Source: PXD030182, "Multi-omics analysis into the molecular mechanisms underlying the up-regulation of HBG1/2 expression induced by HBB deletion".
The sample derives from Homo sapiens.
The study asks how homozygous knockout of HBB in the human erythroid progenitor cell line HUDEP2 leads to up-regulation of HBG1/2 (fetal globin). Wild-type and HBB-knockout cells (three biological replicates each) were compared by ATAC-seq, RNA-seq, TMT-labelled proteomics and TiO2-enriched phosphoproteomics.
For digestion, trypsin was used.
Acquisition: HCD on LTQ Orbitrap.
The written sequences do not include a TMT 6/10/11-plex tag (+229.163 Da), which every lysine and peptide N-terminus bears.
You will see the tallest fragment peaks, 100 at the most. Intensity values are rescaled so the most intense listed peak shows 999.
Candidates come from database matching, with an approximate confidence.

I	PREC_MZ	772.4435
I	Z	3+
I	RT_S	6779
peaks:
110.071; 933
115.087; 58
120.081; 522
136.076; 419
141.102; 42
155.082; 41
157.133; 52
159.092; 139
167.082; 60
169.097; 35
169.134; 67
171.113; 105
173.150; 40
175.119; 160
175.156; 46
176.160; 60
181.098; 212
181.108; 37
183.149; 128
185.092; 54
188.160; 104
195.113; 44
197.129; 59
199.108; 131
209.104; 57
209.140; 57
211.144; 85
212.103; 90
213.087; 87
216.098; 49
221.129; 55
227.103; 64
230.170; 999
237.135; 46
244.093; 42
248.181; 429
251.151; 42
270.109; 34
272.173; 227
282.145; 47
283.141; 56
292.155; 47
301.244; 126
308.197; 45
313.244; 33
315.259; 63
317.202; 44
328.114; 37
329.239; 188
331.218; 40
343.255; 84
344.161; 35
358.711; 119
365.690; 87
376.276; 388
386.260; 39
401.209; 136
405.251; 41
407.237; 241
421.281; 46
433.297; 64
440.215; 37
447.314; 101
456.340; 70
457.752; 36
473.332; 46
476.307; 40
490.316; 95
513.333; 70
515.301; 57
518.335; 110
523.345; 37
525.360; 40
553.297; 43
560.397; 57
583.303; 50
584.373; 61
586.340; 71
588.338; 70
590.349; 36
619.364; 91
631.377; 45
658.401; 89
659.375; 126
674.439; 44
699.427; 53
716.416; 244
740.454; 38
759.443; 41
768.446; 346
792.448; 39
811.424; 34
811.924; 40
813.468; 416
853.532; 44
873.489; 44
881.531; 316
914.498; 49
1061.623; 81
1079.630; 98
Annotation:
ion	m/z
F immonium	120.081
Y immonium	136.076
intact tag	230.170
int(GGE)	244.093
a1	301.244
int(LPP)	308.197
b1	329.239
y4 2+	358.711
y1	376.276
y5 2+	407.237
int(PVGGE)	440.215
y2	490.316
b3	525.360
int(PVGGEL)	553.297
y3	619.364
y4	716.416
a6	740.454
b6	768.446
y5	813.468
a7	853.532
b7	881.531
b9-H2O	1061.623
b9	1079.630
Proposed sequence: VPVGGELPTYFLPPENK (almost certain, 99%)
Calculated mass: 2314.2979 Da; Precursor mass error: +4.7 ppm; Explained intensity: 44%; Order taken from the database: P2-V3, G4-E6, P8-T9, Y10-L12